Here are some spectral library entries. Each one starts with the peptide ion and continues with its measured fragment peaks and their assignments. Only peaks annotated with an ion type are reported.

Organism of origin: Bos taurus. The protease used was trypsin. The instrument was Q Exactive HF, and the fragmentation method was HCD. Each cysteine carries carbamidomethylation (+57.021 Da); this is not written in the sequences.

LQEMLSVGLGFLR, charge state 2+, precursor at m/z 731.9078
[175.119,14.1] y1
[225.123,34.8] b2-NH3
[242.150,96.2] b2
[258.108,19.4] internal-QE
[354.166,10.6] b3-NH3
[371.193,47.2] b3
[389.149,8.6] internal-QEM
[492.292,25.9] y4
[502.230,9.8] b4
[605.379,11.6] y5
[662.399,61.4] y6
[761.461,29.3] y7
[848.500,95.6] y8
[961.582,47.2] y9
[1092.618,39.1] y10
[1203.661,12.4] y11-H2O
[1221.662,100.0] y11
Est. probability: 0.99